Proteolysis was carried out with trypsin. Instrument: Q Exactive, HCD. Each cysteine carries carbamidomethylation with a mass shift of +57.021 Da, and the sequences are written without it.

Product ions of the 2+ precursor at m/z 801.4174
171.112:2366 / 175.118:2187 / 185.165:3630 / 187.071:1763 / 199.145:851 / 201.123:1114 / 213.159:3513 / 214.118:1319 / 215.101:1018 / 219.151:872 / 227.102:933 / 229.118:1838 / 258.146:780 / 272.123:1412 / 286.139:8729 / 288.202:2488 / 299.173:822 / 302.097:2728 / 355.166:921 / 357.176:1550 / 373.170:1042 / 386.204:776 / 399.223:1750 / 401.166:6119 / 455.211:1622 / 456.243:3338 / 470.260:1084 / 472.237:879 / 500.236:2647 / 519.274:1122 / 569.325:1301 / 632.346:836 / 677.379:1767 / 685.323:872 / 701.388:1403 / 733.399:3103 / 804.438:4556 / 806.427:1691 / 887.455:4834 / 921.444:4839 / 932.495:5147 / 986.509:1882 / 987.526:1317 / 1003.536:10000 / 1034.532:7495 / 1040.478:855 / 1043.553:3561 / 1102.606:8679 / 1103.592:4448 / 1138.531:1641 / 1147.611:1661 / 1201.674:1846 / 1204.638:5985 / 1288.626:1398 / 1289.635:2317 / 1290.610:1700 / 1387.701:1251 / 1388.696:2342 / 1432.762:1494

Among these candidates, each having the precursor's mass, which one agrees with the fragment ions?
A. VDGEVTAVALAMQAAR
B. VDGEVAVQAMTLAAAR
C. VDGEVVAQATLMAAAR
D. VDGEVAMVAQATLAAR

Best fit: C

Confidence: 99%
Peak labels:
m/z 175.118: y1
m/z 519.274: y5
m/z 632.346: y6
m/z 733.399: y7
m/z 804.438: y8
m/z 932.495: y9
m/z 1003.536: y10
m/z 1102.606: y11
m/z 1201.674: y12
m/z 215.101: b2
m/z 272.123: b3
m/z 401.166: b4
m/z 500.236: b5
m/z 986.509: y10-NH3
m/z 373.170: a4
m/z 472.237: a5
m/z 214.118: int. AAA
m/z 299.173: int. VAQ
m/z 302.097: int. DGE
Likely also present: AVDLGIIDEGTTSIAK (2+, m/z 801.93): b2 171.112, b3 286.139, b4 399.223, b5 456.243, b6 569.325, y7 677.379, y8 806.427, y9 921.444, y10 1034.532, y11 1147.611, y12 1204.638